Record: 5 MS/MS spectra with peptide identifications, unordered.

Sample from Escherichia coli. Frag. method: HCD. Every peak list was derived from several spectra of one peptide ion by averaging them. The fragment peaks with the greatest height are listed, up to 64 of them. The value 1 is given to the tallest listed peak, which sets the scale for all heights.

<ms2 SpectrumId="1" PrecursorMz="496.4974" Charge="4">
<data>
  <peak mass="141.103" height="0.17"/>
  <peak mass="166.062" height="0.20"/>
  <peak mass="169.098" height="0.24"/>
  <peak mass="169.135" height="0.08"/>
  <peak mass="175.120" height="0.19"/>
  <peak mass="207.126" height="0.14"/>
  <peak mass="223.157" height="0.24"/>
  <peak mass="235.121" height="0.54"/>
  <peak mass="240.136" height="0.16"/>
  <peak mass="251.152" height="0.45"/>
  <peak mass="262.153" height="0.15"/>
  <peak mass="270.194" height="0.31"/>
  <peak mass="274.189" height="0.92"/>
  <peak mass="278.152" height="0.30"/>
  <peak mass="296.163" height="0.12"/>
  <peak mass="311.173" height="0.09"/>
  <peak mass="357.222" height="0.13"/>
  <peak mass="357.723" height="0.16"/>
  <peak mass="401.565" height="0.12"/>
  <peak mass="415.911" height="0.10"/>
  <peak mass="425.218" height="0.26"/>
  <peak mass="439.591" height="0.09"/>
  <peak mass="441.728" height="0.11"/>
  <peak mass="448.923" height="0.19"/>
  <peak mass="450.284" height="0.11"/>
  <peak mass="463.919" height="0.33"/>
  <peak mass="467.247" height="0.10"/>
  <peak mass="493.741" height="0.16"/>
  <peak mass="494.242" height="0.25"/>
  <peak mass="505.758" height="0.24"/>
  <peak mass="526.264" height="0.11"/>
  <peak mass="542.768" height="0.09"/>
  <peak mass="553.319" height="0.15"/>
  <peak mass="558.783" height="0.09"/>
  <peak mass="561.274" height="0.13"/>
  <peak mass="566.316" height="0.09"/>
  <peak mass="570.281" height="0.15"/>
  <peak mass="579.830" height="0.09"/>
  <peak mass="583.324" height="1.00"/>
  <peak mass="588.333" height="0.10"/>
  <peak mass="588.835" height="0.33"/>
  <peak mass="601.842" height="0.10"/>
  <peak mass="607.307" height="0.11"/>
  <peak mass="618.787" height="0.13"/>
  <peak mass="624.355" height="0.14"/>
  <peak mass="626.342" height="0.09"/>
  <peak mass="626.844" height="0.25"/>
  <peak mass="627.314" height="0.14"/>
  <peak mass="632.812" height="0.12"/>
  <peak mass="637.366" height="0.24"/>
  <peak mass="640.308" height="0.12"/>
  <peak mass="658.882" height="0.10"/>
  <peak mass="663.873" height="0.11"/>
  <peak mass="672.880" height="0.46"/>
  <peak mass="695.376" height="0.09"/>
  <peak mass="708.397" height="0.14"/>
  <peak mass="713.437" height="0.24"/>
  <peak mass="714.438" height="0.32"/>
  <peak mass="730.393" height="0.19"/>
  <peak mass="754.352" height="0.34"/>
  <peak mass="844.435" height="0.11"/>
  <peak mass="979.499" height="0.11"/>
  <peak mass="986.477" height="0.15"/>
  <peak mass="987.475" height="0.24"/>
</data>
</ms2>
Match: RLPTDFNEGAKNNTYSR
Probability correct: 99%
Fragment ions:
mz,ion
175.120,y1
262.153,y2
425.218,y3
526.264,y4
640.308,y5
754.352,y6
441.728,y7++
505.758,y9++
570.281,y10++
270.194,b2
583.324,b5
730.393,b6
844.435,b7
561.274,y10-H2O++
618.787,y11-NH3++
450.284,b4-H2O

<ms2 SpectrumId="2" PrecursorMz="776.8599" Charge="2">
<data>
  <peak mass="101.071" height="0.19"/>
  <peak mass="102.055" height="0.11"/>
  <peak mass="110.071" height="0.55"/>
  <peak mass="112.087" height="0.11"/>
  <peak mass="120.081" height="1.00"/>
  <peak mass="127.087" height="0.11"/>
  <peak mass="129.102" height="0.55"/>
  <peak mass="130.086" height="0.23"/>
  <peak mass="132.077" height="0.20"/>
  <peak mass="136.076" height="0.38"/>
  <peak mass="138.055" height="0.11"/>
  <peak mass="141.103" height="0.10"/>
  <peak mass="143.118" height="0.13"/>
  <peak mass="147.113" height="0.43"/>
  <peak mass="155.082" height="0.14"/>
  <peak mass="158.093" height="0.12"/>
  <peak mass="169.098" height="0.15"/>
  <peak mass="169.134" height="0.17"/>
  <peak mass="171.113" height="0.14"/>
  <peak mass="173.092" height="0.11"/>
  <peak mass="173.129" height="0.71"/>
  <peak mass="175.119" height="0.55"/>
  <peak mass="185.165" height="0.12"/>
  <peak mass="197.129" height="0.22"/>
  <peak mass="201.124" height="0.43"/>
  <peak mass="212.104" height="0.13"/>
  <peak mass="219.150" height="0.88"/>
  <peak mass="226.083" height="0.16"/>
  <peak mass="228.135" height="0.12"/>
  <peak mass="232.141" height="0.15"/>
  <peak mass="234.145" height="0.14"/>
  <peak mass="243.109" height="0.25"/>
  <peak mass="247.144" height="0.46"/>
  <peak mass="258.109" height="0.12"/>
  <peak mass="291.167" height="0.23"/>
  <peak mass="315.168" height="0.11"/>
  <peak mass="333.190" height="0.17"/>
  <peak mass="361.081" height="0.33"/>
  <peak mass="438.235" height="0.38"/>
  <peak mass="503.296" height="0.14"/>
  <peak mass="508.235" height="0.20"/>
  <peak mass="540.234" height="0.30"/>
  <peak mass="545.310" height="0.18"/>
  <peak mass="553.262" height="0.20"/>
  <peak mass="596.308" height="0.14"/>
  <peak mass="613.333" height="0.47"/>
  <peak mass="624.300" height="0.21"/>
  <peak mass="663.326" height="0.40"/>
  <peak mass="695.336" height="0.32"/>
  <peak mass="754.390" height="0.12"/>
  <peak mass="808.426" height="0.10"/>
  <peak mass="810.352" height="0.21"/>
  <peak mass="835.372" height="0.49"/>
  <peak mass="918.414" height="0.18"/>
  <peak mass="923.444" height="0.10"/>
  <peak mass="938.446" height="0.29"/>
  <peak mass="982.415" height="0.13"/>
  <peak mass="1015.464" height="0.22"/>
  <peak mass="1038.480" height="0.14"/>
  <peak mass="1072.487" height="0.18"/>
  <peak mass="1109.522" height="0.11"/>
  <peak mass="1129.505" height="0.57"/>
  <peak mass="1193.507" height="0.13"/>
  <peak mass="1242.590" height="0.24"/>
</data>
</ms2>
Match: SLN[+0.9840]QAN[+0.9840]DIAADFGSK
Probability correct: 98%
Fragment ions:
mz,ion
147.113,y1
234.145,y2
291.167,y3
438.235,y4
553.262,y5
624.300,y6
695.336,y7
808.426,y8
923.444,y9
1038.480,y10
1109.522,y11
201.124,b2
129.102,y1-H2O
130.086,y1-NH3
173.129,a2
258.109,int. AAD
101.071,immonium Q
120.081,immonium F

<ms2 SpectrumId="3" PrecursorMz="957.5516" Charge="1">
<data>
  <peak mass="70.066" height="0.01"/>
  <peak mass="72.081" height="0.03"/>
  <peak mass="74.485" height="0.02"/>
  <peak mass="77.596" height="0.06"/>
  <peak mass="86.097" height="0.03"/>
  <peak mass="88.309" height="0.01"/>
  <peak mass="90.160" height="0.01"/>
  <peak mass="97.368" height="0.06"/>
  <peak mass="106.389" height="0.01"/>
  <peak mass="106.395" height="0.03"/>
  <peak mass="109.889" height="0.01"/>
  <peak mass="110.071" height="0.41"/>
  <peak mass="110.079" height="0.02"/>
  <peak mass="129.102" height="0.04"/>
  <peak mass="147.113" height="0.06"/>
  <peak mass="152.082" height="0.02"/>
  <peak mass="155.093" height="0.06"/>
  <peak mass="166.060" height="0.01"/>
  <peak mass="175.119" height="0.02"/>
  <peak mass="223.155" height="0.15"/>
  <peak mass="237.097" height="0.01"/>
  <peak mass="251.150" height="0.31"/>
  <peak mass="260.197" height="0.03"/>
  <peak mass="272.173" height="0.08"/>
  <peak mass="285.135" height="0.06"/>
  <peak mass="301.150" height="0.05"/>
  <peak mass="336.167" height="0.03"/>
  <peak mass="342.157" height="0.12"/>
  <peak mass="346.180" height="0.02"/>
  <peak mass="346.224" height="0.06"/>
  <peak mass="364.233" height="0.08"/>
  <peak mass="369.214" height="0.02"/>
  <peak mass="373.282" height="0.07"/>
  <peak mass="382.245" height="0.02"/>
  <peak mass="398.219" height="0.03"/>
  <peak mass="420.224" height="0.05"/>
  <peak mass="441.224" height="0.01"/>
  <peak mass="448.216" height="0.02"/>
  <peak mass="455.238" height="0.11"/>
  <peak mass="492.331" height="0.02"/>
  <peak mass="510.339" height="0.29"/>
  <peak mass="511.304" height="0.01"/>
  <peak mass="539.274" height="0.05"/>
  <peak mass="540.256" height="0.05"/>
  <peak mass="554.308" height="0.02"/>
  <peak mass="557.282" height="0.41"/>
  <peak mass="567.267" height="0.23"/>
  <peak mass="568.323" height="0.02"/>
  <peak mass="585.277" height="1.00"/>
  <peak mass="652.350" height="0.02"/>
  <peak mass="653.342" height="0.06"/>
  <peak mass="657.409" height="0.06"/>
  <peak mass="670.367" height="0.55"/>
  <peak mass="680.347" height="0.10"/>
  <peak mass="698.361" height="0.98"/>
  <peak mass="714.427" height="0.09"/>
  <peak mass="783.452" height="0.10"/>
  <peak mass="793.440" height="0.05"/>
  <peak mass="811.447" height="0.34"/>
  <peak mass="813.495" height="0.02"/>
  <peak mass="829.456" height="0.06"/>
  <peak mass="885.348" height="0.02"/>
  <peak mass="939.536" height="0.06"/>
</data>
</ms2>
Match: SGVGFHILK
Probability correct: 99%
Fragment ions:
mz,ion
147.113,y1
260.197,y2
373.282,y3
510.339,y4
657.409,y5
714.427,y6
813.495,y7
301.150,b4
448.216,b5
585.277,b6
698.361,b7
811.447,b8
129.102,y1-H2O
492.331,y4-H2O
567.267,b6-H2O
680.347,b7-H2O
793.440,b8-H2O
420.224,a5
557.282,a6
670.367,a7
783.452,a8
939.536,parent-H2O
223.155,int. HI-CO
251.150,int. HI
285.135,int. FH
342.157,int. GFH
364.233,int. HIL
398.219,int. FHI
441.224,int. VGFH
455.238,int. GFHI
511.304,int. FHIL
72.081,immonium V
86.097,immonium L/I
110.071,immonium H

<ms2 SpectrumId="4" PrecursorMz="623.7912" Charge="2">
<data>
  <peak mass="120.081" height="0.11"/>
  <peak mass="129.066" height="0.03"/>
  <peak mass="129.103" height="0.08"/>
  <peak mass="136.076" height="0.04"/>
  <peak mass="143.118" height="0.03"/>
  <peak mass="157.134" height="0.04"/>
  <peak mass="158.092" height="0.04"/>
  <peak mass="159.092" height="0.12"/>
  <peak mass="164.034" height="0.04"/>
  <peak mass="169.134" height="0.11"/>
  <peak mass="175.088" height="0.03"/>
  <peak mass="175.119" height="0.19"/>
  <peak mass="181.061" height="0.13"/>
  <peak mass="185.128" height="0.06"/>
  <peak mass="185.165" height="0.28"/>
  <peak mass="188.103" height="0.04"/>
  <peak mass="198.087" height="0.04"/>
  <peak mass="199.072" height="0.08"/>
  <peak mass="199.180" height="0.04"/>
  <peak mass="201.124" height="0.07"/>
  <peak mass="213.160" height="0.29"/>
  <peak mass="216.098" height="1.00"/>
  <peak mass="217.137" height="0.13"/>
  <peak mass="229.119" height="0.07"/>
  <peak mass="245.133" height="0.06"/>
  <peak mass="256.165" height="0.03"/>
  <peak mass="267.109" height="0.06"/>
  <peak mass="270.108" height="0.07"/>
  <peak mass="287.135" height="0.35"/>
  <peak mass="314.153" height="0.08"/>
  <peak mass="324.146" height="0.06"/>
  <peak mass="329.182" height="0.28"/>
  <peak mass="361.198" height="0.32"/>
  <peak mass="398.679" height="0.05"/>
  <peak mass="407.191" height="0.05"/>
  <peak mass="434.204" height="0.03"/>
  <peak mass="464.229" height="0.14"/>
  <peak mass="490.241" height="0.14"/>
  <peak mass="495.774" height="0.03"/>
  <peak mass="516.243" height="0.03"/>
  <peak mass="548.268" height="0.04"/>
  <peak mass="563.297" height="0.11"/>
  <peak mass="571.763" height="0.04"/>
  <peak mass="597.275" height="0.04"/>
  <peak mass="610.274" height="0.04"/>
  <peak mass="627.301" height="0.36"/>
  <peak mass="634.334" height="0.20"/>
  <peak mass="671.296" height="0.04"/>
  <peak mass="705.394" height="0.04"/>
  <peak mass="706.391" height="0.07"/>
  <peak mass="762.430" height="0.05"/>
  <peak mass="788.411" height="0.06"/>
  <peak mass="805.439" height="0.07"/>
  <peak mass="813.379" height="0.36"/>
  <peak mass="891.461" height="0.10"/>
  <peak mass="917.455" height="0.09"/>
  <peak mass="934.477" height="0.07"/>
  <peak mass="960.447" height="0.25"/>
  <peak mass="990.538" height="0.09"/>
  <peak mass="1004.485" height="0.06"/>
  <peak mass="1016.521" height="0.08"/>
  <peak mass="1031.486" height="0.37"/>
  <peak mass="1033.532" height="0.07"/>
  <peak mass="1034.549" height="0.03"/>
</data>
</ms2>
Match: SQAFWHEWR
Probability correct: 99%
Fragment ions:
mz,ion
175.119,y1
361.198,y2
490.241,y3
627.301,y4
314.153,y4++
813.379,y5
407.191,y5++
960.447,y6
1031.486,y7
516.243,y7++
216.098,b2
287.135,b3
434.204,b4
158.092,y1-NH3
610.274,y4-NH3
398.679,y5-NH3++
571.763,y8-NH3++
198.087,b2-H2O
199.072,b2-NH3
270.108,b3-NH3
188.103,a2
267.109,int. HE
324.146,int. WH
120.081,immonium F
159.092,immonium W

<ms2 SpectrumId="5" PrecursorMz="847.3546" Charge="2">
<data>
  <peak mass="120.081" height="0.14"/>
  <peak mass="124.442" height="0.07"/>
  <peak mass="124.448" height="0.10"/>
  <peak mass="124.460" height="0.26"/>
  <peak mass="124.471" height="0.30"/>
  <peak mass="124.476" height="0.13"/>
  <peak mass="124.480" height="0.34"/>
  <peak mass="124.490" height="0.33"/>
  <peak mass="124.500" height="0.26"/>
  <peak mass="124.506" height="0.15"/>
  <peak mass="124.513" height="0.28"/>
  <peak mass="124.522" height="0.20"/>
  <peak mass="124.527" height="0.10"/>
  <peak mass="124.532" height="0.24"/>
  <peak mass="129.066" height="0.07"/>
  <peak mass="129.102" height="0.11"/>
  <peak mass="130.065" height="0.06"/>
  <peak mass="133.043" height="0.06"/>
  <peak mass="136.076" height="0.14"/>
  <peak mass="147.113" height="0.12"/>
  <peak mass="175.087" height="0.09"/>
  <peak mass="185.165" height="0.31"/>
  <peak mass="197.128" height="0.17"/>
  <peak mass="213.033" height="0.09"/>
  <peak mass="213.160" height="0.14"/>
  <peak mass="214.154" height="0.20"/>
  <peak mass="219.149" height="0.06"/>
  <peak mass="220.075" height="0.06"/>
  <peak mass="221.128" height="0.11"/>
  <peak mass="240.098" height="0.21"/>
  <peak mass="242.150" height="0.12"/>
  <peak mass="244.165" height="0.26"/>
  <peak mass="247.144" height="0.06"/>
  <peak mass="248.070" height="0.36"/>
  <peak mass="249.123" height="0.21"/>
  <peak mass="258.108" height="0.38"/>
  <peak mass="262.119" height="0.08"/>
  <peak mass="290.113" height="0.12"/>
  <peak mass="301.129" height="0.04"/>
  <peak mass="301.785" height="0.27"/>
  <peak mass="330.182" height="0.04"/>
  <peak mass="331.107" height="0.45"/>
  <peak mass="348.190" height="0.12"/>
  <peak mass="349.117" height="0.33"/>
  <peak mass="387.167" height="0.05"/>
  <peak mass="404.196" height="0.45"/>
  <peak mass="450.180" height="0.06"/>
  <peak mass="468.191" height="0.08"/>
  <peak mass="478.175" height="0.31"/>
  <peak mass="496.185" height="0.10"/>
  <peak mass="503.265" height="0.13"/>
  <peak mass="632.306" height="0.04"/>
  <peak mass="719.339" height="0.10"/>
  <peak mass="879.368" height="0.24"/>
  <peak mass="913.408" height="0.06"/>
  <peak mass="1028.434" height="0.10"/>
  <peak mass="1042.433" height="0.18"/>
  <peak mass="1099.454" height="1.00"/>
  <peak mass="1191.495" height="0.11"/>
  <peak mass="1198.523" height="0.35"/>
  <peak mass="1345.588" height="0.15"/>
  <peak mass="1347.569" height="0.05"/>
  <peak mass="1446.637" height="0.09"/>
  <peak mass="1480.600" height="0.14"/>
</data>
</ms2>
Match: SC[+57.0215]TFVGYC[+57.0215]SEVC[+57.0215]PK
Probability correct: 99%
Fragment ions:
mz,ion
147.113,y1
244.165,y2
404.196,y3
503.265,y4
632.306,y5
719.339,y6
879.368,y7
1042.433,y8
1099.454,y9
1198.523,y10
1345.588,y11
1446.637,y12
248.070,b2
349.117,b3
496.185,b4
129.102,y1-H2O
387.167,y3-NH3
331.107,b3-H2O
478.175,b4-H2O
220.075,a2
468.191,a4
219.149,int. FV-CO
221.128,int. TF-CO
247.144,int. FV
249.123,int. TF
330.182,int. TFV-H2O
348.190,int. TFV
120.081,immonium F
133.043,immonium C(cam)
136.076,immonium Y